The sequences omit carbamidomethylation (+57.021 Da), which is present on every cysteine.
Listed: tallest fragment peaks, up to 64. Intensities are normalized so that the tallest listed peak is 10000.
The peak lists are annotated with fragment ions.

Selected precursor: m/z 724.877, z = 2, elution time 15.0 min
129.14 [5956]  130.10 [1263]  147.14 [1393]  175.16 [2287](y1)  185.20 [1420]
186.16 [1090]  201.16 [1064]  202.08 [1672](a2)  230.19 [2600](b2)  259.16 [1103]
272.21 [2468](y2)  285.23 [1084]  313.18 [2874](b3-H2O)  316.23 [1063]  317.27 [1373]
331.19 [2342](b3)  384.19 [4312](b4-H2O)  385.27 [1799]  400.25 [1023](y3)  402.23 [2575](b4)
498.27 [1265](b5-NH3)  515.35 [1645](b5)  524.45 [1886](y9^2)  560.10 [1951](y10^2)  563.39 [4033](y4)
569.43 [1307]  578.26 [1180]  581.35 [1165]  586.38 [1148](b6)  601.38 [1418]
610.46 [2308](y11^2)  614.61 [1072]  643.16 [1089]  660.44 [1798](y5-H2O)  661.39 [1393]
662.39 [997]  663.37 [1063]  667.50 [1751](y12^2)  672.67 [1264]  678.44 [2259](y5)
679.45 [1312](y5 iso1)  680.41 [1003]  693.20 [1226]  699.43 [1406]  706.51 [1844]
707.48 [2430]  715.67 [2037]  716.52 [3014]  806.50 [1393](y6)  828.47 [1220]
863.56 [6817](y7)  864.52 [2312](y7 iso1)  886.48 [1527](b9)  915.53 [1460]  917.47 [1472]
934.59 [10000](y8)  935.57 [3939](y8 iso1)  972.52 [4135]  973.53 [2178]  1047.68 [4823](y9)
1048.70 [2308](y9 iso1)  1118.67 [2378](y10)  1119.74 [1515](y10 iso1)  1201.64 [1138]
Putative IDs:
- DNTALAGKDYKPR: 0.99
PTMs: none
Share of listed intensity explained: 59%
Bonds covered: 12 of 12
Protein: Calx-beta domain-containing protein (A0A913YH66)
Location: 655-667

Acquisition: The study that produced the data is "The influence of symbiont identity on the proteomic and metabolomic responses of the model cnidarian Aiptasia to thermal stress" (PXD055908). Organism of origin: Exaiptasia diaphana. Experimental condition: material: host tissue fraction (symbionts removed). enzyme=trypsin. MS/MS on Orbitrap Fusion Lumos, fragmentation by HCD. Fragments were measured at unit resolution, so match them within 0.5 m/z.